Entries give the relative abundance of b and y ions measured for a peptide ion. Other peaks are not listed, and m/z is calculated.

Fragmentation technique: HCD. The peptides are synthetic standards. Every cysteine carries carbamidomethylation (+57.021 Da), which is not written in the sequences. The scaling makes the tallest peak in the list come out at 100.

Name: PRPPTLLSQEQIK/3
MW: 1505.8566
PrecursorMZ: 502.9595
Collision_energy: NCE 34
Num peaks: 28
147.11 24 y1
176.11 1 b3^2
224.64 2 b4^2
254.16 35 b2
260.20 36 y2
275.16 13 b5^2
323.18 1 y5^2
331.70 9 b6^2
351.21 8 b3
366.70 2 y6^2
388.26 8 y3
431.76 2 b8^2
517.30 23 y4
549.31 70 b5
624.34 1 b11^2
627.36 7 y11^2
645.36 17 y5
662.40 97 b6
705.41 1 y12^2
732.39 100 y6
775.48 14 b7
845.47 31 y7
862.51 1 b8
958.56 4 y8
1059.60 1 y9
1119.62 1 b10
1156.66 1 y10
1247.67 1 b11

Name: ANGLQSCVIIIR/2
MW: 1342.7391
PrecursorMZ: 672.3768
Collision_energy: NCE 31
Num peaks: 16
175.12 100 y1
186.09 12 b2
243.11 68 b3
288.20 33 y2
356.19 14 b4
401.29 38 y3
494.78 5 y8^2
514.37 33 y4
613.44 33 y5
636.86 2 y11^2
773.47 16 y6
860.50 91 y7
943.47 1 b9
988.56 86 y8
1101.64 5 y9
1158.67 14 y10

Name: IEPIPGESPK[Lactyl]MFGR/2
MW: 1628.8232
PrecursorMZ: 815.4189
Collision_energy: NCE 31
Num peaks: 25
175.12 4 y1
232.14 3 y2
243.13 39 b2
340.19 24 b3
379.21 2 y3
447.73 1 y7^2
453.27 4 b4
510.25 3 y4
512.25 1 y8^2
540.76 1 y9^2
589.29 82 y10^2
645.83 2 y11^2
694.36 2 y12^2
710.37 3 y5
728.36 1 b13^2
736.39 1 b7
807.42 26 y6
823.42 1 b8
894.45 13 y7
920.47 1 b9
1023.49 3 y8
1080.51 6 y9
1177.57 100 y10
1290.65 3 y11
1387.70 10 y12

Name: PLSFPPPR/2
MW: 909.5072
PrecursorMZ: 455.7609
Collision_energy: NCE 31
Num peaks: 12
175.12 34 y1
211.14 32 b2
233.64 4 y4^2
272.17 46 y2
298.18 30 b3
369.22 20 y3
445.24 7 b4
466.28 60 y4
613.35 11 y5
639.35 1 b6
700.38 100 y6
813.46 20 y7

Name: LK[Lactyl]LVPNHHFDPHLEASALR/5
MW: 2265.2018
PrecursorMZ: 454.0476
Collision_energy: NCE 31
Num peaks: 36
144.61 1 y2^2
175.12 50 y1
180.12 10 y3^2
223.64 9 y4^2
288.20 92 y2
314.21 100 b2
359.24 58 y3
369.23 6 b6^2
380.22 1 y7^2
425.23 13 b10^3
427.29 68 b3
446.27 44 y4
448.75 14 y8^2
497.28 84 y9^2
503.27 18 b12^3
506.29 6 b8^2
517.31 21 y5
526.36 10 b4
540.96 4 b13^3
554.79 1 y10^2
580.96 10 y15^3
583.97 8 b14^3
607.65 4 b15^3
628.33 11 y11^2
636.66 7 b16^3
637.34 21 b10^2
646.35 45 y6
660.34 3 b17^3
685.86 6 b11^2
696.85 1 y12^2
759.44 18 y7
765.38 4 y13^2
874.51 2 b7
896.49 2 y8
993.55 1 y9
1255.64 1 y11

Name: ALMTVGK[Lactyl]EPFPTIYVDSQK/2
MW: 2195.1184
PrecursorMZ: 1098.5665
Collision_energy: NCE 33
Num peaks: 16
147.11 10 y1
185.13 27 b2
316.17 11 b3
362.20 15 y3
417.22 17 b4
477.23 24 y4
516.29 7 b5
576.30 21 y5
739.36 47 y6
852.45 14 y7
1050.55 64 y9
1197.61 12 y10
1294.67 100 y11
1423.71 16 y12
1623.83 7 y13
1680.85 22 y14

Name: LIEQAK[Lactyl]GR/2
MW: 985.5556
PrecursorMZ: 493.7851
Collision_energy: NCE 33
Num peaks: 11
175.12 6 y1
227.18 13 b2
232.14 14 y2
252.15 1 y4^2
316.18 1 y5^2
356.22 2 b3
432.26 10 y3
503.29 23 y4
631.35 26 y5
760.39 100 y6
873.48 13 y7

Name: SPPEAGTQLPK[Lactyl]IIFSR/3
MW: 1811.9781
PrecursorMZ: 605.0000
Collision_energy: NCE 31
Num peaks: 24
175.12 61 y1
185.09 33 b2
262.15 11 y2
282.14 4 b3
409.22 27 y3
411.19 11 b4
466.78 92 y7^2
482.22 21 b5
522.30 35 y4
539.25 2 b6
587.35 13 y9^2
635.39 44 y5
640.29 12 b7
646.35 1 b12^2
766.43 1 y13^2
768.35 40 b8
819.94 6 b15^2
863.48 4 y15^2
881.44 23 b9
932.56 100 y7
978.49 1 b10
1045.64 8 y8
1178.61 8 b11
1402.81 3 y12

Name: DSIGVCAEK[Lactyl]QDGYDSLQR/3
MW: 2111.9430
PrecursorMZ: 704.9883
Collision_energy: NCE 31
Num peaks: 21
175.12 100 y1
203.07 13 b2
303.18 37 y2
373.17 71 b4
472.24 45 b5
477.22 16 y8^2
503.29 72 y4
541.25 10 y9^2
618.32 34 y5
741.35 10 y12^2
781.38 25 y6
838.41 33 y7
899.41 6 y15^2
953.43 49 y8
969.92 6 b17^2
1032.47 7 b9
1081.49 23 y9
1275.55 3 b11
1281.61 6 y10
1410.65 15 y11
1481.69 11 y12

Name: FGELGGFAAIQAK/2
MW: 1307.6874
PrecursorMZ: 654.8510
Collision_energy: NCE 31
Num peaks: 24
147.11 16 y1
205.10 94 b2
218.15 15 y2
301.19 1 y6^2
334.14 100 b3
346.21 32 y3
374.72 1 y7^2
447.22 9 b4
459.29 27 y4
488.28 3 y10^2
504.25 2 b5
530.33 23 y5
561.27 2 b6
581.32 1 y12^2
601.37 23 y6
748.44 14 y7
779.37 3 b8
805.46 33 y8
850.41 2 b9
862.48 95 y9
963.49 1 b10
975.56 27 y10
1091.55 1 b11
1161.63 7 y12

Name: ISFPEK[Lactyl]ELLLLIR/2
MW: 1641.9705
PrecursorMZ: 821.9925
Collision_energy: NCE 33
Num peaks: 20
175.12 23 y1
201.12 12 b2
288.20 10 y2
348.19 1 b3
401.29 17 y3
445.24 1 b4
514.37 17 y4
535.35 3 y8^2
574.29 2 b5
599.87 2 y9^2
627.46 19 y5
648.40 82 y10^2
721.93 18 y11^2
740.54 28 y6
869.58 46 y7
1069.70 49 y8
1198.74 30 y9
1295.79 100 y10
1442.86 8 y11
1529.89 4 y12